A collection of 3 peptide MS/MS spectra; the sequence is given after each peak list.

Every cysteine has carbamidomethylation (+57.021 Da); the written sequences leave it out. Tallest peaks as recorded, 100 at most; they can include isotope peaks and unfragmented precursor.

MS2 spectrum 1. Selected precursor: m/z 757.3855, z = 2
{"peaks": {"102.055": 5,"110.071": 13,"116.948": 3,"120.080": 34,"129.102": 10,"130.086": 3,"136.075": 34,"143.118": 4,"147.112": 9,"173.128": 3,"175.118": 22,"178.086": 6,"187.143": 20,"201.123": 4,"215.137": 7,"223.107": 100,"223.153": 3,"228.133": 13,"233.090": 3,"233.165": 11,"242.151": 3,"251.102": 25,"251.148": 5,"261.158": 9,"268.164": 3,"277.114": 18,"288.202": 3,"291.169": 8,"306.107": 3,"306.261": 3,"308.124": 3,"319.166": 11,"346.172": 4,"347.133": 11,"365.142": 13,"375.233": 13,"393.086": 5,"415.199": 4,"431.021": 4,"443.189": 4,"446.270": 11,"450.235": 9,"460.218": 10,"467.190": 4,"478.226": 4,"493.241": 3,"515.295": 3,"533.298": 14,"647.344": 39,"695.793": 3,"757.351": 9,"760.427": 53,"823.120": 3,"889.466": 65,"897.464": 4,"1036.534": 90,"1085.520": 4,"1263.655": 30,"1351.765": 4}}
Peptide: SYGGLFELNSASLR (secure, 99%)
Elemental formula: C67H104N18O22
Precursor mass error: -0.5 ppm
Peak annotations:
175.12,y1
288.20,y2
375.23,y3
446.27,y4
533.30,y5
647.34,y6
760.43,y7
889.47,y8
1036.53,y9
1263.66,y12
251.10,b2
308.12,b3
365.14,b4
478.23,b5
515.30,y5-H2O
233.09,b2-H2O
347.13,b4-H2O
460.22,b5-H2O
223.11,a2
450.24,a5
173.13,internal SL-CO
201.12,internal SL
228.13,internal LN
233.17,internal LF-CO
261.16,internal LF
102.06,imm E
120.08,imm F
136.08,imm Y

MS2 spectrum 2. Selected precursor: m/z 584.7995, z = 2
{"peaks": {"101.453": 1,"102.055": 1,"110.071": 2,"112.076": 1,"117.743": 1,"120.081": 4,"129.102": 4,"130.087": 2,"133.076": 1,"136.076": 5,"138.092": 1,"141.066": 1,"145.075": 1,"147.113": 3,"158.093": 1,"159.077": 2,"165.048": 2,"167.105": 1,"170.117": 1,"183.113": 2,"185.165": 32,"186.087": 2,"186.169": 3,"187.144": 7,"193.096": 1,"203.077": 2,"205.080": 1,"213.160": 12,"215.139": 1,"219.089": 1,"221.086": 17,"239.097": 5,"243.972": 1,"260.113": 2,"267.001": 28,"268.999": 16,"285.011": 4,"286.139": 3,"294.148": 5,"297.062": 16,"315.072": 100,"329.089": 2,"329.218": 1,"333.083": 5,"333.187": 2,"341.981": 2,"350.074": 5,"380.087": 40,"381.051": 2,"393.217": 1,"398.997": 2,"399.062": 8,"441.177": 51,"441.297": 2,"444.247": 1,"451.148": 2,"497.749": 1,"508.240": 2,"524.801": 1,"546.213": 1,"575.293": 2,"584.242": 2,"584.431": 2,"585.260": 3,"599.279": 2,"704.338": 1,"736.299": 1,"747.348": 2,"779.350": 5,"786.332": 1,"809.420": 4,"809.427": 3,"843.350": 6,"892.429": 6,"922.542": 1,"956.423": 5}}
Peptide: IVLGYDDVM(+15.99)K (secure, 99%)
Elemental formula: C52H85N11O17S
Precursor mass error: -0.1 ppm
Peak annotations:
147.11,y1
294.15,y2
393.22,y3
508.24,y4
786.33,y6
843.35,y7
213.16,b2
129.10,y1-H2O
130.09,y1-NH3
329.22,y3-CH4SO
444.25,y4-CH4SO
779.35,y7-CH4SO
185.17,a2
136.08,imm Y
186.17,a2+i

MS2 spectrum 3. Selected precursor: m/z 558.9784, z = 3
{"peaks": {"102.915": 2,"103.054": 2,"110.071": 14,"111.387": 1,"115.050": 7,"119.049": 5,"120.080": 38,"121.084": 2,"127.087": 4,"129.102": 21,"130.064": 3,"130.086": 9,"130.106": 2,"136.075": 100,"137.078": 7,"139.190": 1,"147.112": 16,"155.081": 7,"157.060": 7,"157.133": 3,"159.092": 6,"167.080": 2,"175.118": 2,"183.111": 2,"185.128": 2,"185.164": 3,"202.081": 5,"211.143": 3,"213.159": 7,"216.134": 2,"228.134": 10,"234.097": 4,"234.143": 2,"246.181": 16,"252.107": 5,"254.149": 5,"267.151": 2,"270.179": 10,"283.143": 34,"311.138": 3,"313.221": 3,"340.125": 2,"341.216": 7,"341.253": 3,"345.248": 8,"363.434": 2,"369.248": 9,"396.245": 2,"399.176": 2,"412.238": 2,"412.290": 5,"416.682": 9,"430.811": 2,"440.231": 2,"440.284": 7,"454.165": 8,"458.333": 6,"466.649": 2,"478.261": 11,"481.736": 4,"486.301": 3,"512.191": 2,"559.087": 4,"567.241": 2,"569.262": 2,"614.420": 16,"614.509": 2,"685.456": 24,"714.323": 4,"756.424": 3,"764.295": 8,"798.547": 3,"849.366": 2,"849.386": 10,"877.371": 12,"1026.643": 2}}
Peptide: YFGGHSDLLAGVLVVK (secure, 99%)
Elemental formula: C79H123N19O21
Precursor mass error: -0.4 ppm
Peak annotations:
147.11,y1
246.18,y2
345.25,y3
458.33,y4
614.42,y6
685.46,y7
798.55,y8
1026.64,y10
756.42,y15^2
311.14,b2
764.30,b7
877.37,b8
129.10,y1-H2O
130.09,y1-NH3
283.14,a2
849.39,a8
115.05,internal GG
157.13,internal LA-CO
185.13,internal LA
185.16,internal VL-CO
213.16,internal VL
228.13,internal AGV
252.11,internal GGH
270.18,internal GVL
340.13,internal HSD
341.22,internal LAGV
369.25,internal GVLV
399.18,internal FGGH
110.07,imm H
120.08,imm F
136.08,imm Y
121.08,imm F+i
130.11,y1-H2O+i
137.08,imm Y+i

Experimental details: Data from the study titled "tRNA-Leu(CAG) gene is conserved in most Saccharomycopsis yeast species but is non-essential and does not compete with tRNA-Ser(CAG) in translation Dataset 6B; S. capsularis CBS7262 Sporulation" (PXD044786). Sample species: Saccharomycopsis capsularis. enzyme=trypsin. Data were collected on Q Exactive. Peaks come from MaxQuant's processed lists, in which most multiply charged fragments are given as 1+.